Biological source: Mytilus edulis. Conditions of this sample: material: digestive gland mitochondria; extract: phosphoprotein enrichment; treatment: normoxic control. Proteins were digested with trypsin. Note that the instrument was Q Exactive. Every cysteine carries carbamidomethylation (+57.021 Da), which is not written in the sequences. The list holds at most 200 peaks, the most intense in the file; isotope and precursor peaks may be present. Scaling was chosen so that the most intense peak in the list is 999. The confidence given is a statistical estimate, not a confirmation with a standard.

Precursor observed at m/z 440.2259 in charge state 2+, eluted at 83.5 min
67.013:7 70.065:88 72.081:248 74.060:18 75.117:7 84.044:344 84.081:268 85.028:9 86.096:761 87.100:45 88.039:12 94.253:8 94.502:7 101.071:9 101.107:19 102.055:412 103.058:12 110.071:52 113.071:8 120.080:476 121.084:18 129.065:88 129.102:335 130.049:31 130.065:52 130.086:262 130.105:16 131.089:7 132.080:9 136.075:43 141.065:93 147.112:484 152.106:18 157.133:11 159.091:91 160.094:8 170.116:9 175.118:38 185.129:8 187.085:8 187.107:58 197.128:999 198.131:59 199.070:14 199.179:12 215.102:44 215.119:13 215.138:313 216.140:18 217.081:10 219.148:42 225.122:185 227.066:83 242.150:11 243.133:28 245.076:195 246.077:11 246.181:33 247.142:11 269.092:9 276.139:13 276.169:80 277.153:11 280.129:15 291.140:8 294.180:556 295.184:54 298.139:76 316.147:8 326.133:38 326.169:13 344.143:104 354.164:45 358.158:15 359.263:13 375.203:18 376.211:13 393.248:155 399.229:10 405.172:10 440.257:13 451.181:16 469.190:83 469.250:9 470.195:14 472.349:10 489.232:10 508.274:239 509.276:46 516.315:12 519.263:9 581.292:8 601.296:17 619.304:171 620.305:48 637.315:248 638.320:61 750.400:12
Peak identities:
  72.081 immonium V
  84.044 immonium E-H2O
  84.081 immonium K-NH3
  86.096 immonium L/I
  87.100 immonium L/I M+1
  88.039 immonium D
  101.107 immonium K
  102.055 a1
  103.058 a1 M+1
  120.080 immonium F
  121.084 immonium F M+1
  129.102 y1-H2O
  130.086 y1-NH3
  131.089 y1-NH3 M+1
  147.112 y1
  187.107 int(DV-CO)
  215.102 int(DV)
  215.138 a2
  216.140 a2 M+1
  217.081 int(ED-CO)
  219.148 int(VF-CO)
  225.122 b2-H2O
  227.066 int(ED-H2O)
  243.133 b2
  245.076 int(ED)
  246.077 int(ED) M+1
  247.142 int(VF)
  276.169 y2-H2O
  277.153 y2-NH3
  294.180 y2
  295.184 y2 M+1
  326.133 int(EDV-H2O)
  344.143 int(EDV)
  354.164 b3-H2O
  358.158 int(LED)
  393.248 y3
  469.190 b4-H2O
  470.195 b4-H2O M+1
  508.274 y4
  509.276 y4 M+1
  619.304 y5-H2O
  620.305 y5-H2O M+1
  637.315 y5
  638.320 y5 M+1
  750.400 y6
Peptide: ELEDVFK
How sure: confident
PTMs: none | Monoisotopic mass: 878.4385 Da | Explained intensity: 75% | Observed mass: 878.437 Da | Residues the ladder does not order: none